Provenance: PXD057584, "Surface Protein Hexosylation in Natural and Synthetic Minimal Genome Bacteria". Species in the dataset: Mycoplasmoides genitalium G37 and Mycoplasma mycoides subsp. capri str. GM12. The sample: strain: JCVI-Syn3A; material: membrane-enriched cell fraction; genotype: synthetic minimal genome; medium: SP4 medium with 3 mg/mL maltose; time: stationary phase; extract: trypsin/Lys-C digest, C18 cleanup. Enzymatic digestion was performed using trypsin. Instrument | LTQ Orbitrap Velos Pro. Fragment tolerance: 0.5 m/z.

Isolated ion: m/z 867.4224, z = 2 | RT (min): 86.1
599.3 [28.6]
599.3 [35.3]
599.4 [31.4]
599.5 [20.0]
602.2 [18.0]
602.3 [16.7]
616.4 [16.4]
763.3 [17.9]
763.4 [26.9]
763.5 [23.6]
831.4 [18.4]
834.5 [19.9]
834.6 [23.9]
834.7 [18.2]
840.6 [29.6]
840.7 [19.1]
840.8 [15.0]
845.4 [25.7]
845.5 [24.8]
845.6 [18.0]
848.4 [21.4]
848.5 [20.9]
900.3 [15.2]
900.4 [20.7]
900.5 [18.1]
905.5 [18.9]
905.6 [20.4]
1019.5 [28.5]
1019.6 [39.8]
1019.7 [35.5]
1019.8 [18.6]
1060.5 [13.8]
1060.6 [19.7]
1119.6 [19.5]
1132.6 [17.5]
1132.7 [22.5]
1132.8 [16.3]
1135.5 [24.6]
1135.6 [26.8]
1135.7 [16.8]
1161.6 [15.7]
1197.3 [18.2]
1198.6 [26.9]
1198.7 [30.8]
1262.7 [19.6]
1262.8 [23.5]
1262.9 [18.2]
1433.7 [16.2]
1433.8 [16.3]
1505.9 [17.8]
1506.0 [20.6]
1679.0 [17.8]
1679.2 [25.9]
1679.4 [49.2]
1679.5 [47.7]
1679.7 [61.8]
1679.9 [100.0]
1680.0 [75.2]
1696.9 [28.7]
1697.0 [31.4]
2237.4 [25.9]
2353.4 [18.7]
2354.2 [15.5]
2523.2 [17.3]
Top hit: [+57.0215]-ADDNELNAAFNLELK
Confidence: 25%
Competing matches: ADDNE[+57.0215]LNAAFNLELK, probability 5%; anything else, probability 70%
Observed mass: 1732.830 Da
Fragment matches for the first candidate:
- y9, 1019.6
- y5-NH3, 599.3
- y6, 763.4
- y7, 834.6
- y10, 1132.7
- b8, 900.4
- y8, 905.6
- b5, 602.2
- y5, 616.4